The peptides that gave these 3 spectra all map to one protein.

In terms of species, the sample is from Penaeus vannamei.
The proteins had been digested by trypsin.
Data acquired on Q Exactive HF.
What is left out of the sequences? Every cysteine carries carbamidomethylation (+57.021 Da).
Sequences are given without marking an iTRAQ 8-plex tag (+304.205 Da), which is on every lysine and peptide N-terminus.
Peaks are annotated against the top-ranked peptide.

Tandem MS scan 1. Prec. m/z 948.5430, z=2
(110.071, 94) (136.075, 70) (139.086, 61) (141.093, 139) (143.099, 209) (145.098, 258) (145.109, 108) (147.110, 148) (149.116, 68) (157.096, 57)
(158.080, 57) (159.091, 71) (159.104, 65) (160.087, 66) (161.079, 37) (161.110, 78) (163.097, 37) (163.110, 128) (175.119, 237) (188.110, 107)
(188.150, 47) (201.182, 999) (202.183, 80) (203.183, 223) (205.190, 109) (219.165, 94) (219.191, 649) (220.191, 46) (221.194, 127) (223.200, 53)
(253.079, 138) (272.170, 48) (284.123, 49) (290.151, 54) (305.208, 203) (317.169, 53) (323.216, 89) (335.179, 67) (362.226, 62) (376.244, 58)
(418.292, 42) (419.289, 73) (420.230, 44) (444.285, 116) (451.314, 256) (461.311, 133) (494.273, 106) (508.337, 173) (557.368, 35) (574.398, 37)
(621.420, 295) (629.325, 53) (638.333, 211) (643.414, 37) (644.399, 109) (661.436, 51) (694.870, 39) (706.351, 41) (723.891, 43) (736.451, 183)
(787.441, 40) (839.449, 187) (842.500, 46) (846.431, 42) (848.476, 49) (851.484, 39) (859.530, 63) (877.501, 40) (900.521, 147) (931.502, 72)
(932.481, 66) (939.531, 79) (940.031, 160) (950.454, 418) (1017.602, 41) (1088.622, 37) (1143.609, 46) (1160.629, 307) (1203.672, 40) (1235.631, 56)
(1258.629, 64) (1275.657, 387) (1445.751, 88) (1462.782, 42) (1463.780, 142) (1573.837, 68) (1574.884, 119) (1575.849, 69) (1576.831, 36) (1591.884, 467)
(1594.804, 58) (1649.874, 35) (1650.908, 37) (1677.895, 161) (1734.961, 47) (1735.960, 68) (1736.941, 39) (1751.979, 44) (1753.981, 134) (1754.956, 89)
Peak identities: b8 (1275.657), b7 (1160.629), y3 (621.420), y1 (451.314), b8++ (638.333), y4 (736.451), y2 (508.337), prec-NH3++ (940.031), b1 (461.311), b3-NH3 (644.399), b10 (1445.751), prec-H2O++ (939.531), W immonium (159.091), b8-NH3 (1258.629), b5 (859.530), b8-H2O++ (629.325), b3 (661.436), b5-NH3 (842.500), b7-NH3 (1143.609), y5 (851.484), b9++ (694.870), b2 (574.398), b3-H2O (643.414), b2-NH3 (557.368)
Ranked matches:
* RLSPTWDDLGK	very high

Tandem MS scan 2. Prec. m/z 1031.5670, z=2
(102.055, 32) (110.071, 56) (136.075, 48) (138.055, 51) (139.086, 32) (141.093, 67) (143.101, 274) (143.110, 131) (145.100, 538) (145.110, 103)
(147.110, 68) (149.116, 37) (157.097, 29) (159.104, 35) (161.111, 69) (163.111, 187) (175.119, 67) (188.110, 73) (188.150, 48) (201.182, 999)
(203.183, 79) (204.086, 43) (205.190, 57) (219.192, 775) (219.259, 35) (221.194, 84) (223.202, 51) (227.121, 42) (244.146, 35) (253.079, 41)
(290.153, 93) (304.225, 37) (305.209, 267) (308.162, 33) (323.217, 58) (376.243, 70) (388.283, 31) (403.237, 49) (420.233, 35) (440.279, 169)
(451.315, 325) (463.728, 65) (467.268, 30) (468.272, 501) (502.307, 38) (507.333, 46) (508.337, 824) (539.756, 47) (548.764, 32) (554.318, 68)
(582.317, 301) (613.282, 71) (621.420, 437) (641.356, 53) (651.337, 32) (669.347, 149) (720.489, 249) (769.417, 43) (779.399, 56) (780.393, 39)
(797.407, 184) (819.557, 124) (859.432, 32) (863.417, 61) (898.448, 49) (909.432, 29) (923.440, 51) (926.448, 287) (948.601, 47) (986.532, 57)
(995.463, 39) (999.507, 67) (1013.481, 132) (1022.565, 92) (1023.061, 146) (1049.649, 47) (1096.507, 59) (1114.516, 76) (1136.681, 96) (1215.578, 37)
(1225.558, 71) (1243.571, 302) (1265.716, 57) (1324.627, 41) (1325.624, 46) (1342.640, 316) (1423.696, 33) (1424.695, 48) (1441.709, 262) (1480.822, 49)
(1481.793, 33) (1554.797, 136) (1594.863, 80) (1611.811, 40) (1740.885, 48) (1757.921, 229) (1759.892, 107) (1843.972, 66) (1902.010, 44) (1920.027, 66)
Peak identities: y2 (508.337), b1 (468.272), y3 (621.420), y1 (451.315), b9 (1342.640), b8 (1243.571), b2 (582.317), b5 (926.448), intact tag (305.209), b10 (1441.709), y4 (720.489), b4 (797.407), a1 (440.279), b3 (669.347), prec-NH3++ (1023.061), b11 (1554.797), b6 (1013.481), y5 (819.557), y8 (1136.681), prec-H2O++ (1022.565), y12 (1594.863), b7 (1114.516), b8-H2O (1225.558), a2 (554.318), b7-H2O (1096.507), y9 (1265.716), b4-H2O (779.399), a3 (641.356), a5 (898.448), y11 (1480.822), b10-NH3 (1424.695), Y immonium (136.075), y7 (1049.649), y6 (948.601), b9-NH3 (1325.624), a4 (769.417), b9-H2O (1324.627), b12 (1611.811), b6-H2O (995.463), a8 (1215.578), b10-H2O (1423.696), E immonium (102.055), b3-H2O (651.337), b5-NH3 (909.432)
Ranked matches:
* YNSQESTEVVIGK	very high

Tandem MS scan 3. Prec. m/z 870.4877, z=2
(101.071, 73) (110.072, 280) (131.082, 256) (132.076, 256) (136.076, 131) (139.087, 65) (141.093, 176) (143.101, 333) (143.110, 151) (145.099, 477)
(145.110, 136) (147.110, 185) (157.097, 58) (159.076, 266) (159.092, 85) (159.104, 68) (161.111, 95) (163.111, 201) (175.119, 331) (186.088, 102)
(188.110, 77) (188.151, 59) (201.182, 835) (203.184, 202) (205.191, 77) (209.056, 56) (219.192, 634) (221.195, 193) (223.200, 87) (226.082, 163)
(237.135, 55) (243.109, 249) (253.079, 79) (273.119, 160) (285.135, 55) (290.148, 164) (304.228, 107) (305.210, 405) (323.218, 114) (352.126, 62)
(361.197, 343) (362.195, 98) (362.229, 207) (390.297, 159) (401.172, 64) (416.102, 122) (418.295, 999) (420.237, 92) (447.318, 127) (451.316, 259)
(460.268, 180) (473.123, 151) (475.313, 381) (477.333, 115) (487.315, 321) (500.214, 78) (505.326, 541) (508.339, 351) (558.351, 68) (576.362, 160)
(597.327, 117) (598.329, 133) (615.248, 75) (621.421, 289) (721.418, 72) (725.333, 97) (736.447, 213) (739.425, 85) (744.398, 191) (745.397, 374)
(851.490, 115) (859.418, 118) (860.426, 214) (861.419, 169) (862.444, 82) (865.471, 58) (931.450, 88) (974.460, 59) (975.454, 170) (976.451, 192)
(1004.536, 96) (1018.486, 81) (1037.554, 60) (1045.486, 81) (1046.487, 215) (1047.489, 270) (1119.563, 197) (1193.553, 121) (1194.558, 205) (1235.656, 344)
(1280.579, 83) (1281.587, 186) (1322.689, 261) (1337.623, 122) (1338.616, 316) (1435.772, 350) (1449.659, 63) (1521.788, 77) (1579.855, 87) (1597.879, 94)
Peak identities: b1 (418.295), b2 (505.326), intact tag (305.210), y2 (508.339), y8 (1235.656), b2-H2O (487.315), y3 (621.421), y9 (1322.689), y1 (451.316), y4 (736.447), b7 (1119.563), a1 (390.297), a2 (477.333), b6 (1004.536), W immonium (159.092), PTWD internal (500.214), y6 (1037.554)
Ranked matches:
* LSPTWDDLGK	very high

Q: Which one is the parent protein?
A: Protein disulfide isomerase 1 (C7M84_020928, A0A3R7QZU0).

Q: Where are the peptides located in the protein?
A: RLSPTWDDLGK (56-66), LSPTWDDLGK (57-66), YNSQESTEVVIGK (68-80).

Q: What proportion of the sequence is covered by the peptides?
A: Of 383 residues, they cover 24 (6%).